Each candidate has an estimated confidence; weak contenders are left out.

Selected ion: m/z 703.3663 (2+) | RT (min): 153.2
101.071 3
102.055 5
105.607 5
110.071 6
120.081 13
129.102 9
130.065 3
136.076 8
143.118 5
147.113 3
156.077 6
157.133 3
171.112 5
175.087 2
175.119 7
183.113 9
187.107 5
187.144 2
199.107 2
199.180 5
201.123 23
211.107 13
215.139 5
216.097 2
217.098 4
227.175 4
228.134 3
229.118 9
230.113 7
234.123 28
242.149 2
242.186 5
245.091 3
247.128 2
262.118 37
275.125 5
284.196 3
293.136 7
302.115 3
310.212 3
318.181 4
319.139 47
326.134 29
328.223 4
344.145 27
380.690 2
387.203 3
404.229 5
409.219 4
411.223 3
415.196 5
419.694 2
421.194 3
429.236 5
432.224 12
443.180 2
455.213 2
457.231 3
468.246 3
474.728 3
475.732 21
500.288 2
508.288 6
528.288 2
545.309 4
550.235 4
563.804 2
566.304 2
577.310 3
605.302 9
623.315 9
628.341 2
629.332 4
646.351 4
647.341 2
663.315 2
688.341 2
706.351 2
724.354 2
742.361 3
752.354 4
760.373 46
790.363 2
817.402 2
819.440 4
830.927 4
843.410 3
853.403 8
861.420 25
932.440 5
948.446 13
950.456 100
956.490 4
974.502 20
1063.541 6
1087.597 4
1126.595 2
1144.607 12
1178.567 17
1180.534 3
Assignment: NFGLLTPIEQHH [99%]
PTMs: none | Elemental formula: C64H96N18O18 | Monoisotopic mass: 1404.7150 Da | Precursor error: +2.2 ppm | Bonds covered: 10 of 11 | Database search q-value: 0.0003 | Peptide ends: one end was not made by the enzyme
Assignments: 101.071 Imm-Q; 102.055 Imm-E; 110.071 Imm-H; 120.081 Imm-F; 156.077 y1; 234.123 a2; 245.091 b2-NH3; 262.118 b2; 275.125 y2-H2O; 284.196 GLL internal; 293.136 y2; 302.115 b3-NH3; 310.212 LLT-H2O internal; 318.181 FGL internal; 319.139 b3; 328.223 LLT internal; 380.690 y6^2+; 404.229 a4; 415.196 b4-NH3; 421.194 y3; 432.224 b4; 468.246 PIEQ internal; 545.309 b5; 550.235 y4; 563.804 y10-H2O^2+; 605.302 PIEQH internal; 628.341 b6-H2O; 629.332 b6-NH3; 646.351 b6; 663.315 y5; 742.361 y6-H2O; 760.373 y6; 843.410 y7-H2O; 861.420 y7; 956.490 y8-H2O; 974.502 y8; 1087.597 y9; 1126.595 y10-H2O; 1144.607 y10

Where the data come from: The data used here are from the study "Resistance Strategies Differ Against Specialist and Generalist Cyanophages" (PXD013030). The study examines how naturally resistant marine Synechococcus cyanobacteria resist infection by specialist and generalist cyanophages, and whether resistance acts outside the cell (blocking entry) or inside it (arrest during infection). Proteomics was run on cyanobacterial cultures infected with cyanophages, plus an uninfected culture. Cleavage enzyme: trypsin. The measurements used Q Exactive as the mass spectrometer and HCD for fragmentation.